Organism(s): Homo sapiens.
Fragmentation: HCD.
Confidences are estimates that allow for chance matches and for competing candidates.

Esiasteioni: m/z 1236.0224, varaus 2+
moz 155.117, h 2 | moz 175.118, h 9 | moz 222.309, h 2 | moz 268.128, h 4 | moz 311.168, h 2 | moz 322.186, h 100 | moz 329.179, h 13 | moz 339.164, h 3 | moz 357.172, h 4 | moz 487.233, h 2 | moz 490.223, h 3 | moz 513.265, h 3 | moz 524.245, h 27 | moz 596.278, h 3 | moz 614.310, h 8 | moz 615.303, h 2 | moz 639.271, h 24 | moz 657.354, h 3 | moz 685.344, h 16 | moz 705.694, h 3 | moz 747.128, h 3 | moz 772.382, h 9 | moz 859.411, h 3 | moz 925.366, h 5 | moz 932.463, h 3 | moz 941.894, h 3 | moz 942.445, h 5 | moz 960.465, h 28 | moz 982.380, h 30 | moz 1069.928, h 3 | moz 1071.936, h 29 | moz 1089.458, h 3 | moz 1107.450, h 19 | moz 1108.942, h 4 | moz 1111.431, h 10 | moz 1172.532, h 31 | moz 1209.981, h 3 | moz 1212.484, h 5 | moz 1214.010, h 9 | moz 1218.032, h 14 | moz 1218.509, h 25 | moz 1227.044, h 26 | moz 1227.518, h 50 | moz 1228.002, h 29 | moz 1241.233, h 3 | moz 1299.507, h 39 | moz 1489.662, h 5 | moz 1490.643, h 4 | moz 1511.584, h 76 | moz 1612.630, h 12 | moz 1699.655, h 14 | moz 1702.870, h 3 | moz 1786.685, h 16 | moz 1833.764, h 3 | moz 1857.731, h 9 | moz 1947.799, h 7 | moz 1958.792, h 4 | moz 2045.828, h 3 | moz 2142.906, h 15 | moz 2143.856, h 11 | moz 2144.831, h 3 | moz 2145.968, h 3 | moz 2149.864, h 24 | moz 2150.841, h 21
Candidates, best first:
1) KEAPSTASSTPDSTEGGNDDSDFR - 99%
Elemental formula: C98H151N29O46 | Share of listed intensity explained: 77% | Taxon: Homo sapiens | Measured neutral mass: 2470.030 Da
What each peak is: 175.118 y1; 322.186 y2; 524.245 y4; 639.271 y5; 925.366 y8; 982.380 y9; 1111.431 y10; 1212.484 y11; 1299.507 y12; 1511.584 y14; 1612.630 y15; 1699.655 y16; 1786.685 y17; 1857.731 y18; 1958.792 y19; 2045.828 y20; 2142.906 y21; 1071.936 y21^2; 1107.450 y22^2; 329.179 b3; 513.265 b5; 614.310 b6; 685.344 b7; 772.382 b8; 859.411 b9; 960.465 b10; 1172.532 b12; 1489.662 b15; 1947.799 b20; 2149.864 b22; 311.168 b3-H2O; 942.445 b10-H2O; 657.354 a7; 932.463 a10; 1227.518 prec-NH3^2